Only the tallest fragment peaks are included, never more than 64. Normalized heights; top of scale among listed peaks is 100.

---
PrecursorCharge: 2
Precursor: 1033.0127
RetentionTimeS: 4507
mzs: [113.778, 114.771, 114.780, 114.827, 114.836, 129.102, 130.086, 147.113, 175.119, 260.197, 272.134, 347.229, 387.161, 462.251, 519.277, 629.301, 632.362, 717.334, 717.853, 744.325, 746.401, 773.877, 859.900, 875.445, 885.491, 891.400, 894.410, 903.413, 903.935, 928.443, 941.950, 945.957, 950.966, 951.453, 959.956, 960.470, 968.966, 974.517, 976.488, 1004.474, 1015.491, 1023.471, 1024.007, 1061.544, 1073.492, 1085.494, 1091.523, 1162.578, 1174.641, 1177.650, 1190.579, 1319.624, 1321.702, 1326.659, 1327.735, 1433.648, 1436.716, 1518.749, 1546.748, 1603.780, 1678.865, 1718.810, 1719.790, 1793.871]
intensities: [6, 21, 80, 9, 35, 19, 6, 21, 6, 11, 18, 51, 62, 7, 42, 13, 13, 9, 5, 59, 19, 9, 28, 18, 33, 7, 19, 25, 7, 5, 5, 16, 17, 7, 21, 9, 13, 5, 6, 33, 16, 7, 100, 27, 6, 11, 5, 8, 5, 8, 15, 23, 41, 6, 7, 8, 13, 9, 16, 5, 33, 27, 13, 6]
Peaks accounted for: 147.11: y1 +K, 260.20: y2 +I, 347.23: y3 +S, 462.25: y4 +D, 519.28: y5 +G, 632.36: y6 +I, 746.40: y7 +N, 875.45: y8 +E, 974.52: y9 +V, 1061.54: y10 +S, 1174.64: y11 +I, 1321.70: y12 +F, 1436.72: y13 +D, 1678.87: y16 +GGK, 1793.87: y17 +D, 272.13: b2 +RD, 387.16: b3 +D, 629.30: b6 +GGK, 744.33: b7 +D, 891.40: b8 +F, 1004.47: b9 +I, 1091.52: b10 +S, 1190.58: b11 +V, 1319.62: b12 +E, 1433.65: b13 +N, 717.33: b13²⁺, 1546.75: b14 +I, 773.88: b14²⁺, 1603.78: b15 +G, 1718.81: b16 +D, 859.90: b16²⁺, 903.41: b17²⁺ +S, 959.96: b18²⁺ +I, 129.10: y1-H2O, 130.09: y1-NH3, 945.96: y18-H2O²⁺, 1073.49: b10-H2O, 894.41: b17-H2O²⁺, 950.97: b18-H2O²⁺, 951.45: b18-NH3²⁺, 976.49: a9, 1162.58: a11, 1518.75: a14, 1024.01: precursor-H2O²⁺
Call: RDDGGKDFISVENIGDSIK
ID confidence: high, 99%
Modified residues: none | Intensity explained: 75% | Cleavages seen: 15 of 18 | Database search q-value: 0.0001 | Source protein: proline--tRNA ligase (AXG93_4448s1320, A0A176VDQ2) | Residues: 420-438 | Neutral mass: 2064.011 Da | Order taken from the database: R1-D2, G4-K6

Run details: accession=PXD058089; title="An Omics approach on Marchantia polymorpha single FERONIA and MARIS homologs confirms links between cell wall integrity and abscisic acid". Organism(s): Marchantia polymorpha. Cleavage enzyme: trypsin. The spectra come from Q Exactive Plus, and fragmentation was by HCD.